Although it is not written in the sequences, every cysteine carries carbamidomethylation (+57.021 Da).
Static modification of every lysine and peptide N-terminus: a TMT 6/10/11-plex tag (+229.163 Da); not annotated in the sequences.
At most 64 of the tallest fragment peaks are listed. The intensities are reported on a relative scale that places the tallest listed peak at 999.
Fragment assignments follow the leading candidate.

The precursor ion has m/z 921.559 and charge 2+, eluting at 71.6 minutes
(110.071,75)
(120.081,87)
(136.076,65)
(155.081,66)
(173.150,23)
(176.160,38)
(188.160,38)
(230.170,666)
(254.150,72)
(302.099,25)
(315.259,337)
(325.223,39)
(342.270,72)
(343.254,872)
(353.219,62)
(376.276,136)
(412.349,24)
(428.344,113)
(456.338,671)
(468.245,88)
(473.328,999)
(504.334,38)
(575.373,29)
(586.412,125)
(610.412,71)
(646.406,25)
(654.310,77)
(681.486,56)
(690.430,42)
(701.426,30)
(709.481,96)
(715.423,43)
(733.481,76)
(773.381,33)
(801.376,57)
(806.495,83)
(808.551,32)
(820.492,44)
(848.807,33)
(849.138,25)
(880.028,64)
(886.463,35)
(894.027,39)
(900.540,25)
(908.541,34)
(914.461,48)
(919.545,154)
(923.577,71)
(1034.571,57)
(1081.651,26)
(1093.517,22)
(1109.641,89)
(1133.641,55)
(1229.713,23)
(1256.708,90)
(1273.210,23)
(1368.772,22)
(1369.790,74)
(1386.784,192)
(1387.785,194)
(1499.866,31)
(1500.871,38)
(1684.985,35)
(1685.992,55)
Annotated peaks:
ion	m/z
y_1	376.276
y_2	473.328
y_3	586.412
y_4	733.481
y_6	919.545
y_7	1034.571
y_8	1133.641
y_11	1386.784
y_12	1499.866
b_1	343.254
b_2	456.338
b_4	610.412
b_5	709.481
b_6	808.551
b_7	923.577
b_9	1109.641
b_10	1256.708
b_11	1369.790
y_11-H2O	1368.772
a_1	315.259
a_2	428.344
a_5	681.486
a_9	1081.651
internal PG	155.081
internal PGV	254.150
internal DGE	302.099
internal PGVV	353.219
internal PGVVD	468.245
Imm-F	120.081
whole tag	230.170
y_11 isotope	1387.785
y_12 isotope	1500.871
Ranking: {"IIPGVVDGEFLPK": 0.99}
Modified residues: only the fixed ones
Formula: C82[13C]8H146N16[15N]2O22
Calculated monoisotopic mass: 1841.1068 Da
Explained intensity: 81%
Protein match: Pyrethroid hydrolase Ces2e (Ces2e, Q8BK48)
Measured neutral mass: 1841.103 Da
Order not shown by the fragments: P3-G4, G8-E9

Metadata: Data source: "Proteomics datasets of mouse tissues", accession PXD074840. Taxon: Mus musculus. The sample: strain: C57BL/6N; sex: male and female mixed in TMT set. The digest was prepared with trypsin. Acquisition: HCD on Orbitrap Exploris 240.